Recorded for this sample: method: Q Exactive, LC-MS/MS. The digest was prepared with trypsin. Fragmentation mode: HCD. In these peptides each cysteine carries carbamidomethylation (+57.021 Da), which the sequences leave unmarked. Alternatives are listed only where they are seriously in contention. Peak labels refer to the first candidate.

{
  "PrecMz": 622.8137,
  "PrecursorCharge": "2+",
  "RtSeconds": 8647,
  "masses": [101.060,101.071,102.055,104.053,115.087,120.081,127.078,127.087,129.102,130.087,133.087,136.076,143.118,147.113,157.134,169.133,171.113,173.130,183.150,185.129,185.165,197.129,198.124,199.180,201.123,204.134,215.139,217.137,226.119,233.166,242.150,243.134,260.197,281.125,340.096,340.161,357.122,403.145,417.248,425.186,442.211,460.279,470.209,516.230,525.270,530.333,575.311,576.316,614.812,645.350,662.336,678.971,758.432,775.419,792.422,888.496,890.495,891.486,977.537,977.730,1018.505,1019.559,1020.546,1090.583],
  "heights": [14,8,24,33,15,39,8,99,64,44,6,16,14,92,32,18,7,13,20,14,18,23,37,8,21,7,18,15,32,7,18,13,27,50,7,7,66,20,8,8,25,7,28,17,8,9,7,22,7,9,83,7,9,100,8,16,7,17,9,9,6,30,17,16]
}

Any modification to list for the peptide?
Yes, record cyclisation to pyroglutamate on the N-terminus.

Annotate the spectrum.
| m/z | ion |
|---|---|
| 147.113 | y1 +K |
| 260.197 | y2 +I |
| 460.279 | y4 +EA |
| 575.311 | y5 +D |
| 662.336 | y6 +S |
| 775.419 | y7 +L |
| 888.496 | y8 +I |
| 1019.559 | y9 +M |
| 357.122 | b3 +[-17.0265]-QNM |
| 470.209 | b4 +I |
| 129.102 | y1-H2O |
| 130.087 | y1-NH3 |
| 340.096 | b3-NH3 |
| 442.211 | a4 |
| 403.145 | internal SDEA |
| 101.071 | Imm-Q |
| 102.055 | Imm-E |
| 104.053 | Imm-M |

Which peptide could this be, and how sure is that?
{"[-17.0265]-QNMILSDEAIK": "99%"}

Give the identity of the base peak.
m/z: 775.419 | Ion: y7 | Description: the last 7 residues (LSDEAIK), charge 1+